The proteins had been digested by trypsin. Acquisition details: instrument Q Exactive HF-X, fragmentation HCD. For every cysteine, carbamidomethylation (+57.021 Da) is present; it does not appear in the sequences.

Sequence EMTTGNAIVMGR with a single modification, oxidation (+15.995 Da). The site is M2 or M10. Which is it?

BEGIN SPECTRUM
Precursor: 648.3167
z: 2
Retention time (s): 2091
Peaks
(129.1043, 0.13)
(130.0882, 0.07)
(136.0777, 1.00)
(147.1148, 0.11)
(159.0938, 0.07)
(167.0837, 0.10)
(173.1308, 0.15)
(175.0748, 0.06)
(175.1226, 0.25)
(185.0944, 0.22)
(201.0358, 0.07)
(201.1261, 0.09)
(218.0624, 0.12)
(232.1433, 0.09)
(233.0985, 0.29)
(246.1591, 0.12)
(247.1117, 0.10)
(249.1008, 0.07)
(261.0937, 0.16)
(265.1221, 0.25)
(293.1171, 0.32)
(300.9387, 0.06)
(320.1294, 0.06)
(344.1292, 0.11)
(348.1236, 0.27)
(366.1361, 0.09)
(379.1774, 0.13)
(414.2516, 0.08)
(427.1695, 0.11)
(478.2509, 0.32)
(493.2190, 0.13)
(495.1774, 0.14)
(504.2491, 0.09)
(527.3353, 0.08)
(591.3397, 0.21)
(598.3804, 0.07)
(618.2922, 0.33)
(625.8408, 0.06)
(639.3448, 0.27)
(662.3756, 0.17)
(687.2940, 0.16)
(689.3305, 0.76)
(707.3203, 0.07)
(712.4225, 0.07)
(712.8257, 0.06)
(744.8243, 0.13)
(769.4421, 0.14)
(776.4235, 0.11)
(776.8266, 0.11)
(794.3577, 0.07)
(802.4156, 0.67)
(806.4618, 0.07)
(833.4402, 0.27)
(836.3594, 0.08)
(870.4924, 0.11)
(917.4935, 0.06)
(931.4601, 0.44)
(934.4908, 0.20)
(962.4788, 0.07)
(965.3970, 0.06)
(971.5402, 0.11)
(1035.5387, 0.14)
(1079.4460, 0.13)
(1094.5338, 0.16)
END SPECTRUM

y4 at 478.2509, y5 at 591.3397 and y8 at 833.4402 can be matched with the modification on M10, but not with it on M2. Localized to M10: EMTTGNAIVM[Oxidation]GR.

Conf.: 99%
What each peak is:
y1	175.12
y2	232.14
y3	379.18
y4	478.25
y5	591.34
y6	662.38
y7	776.42
y8	833.44
y9	934.49
y10	1035.54
b2	261.09
y4-CH4SO	414.25
y5-CH4SO	527.34
y7-CH4SO	712.42
y8-CH4SO	769.44
y9-CH4SO	870.49
y10-CH4SO	971.54
b3-H2O	344.13
a2	233.10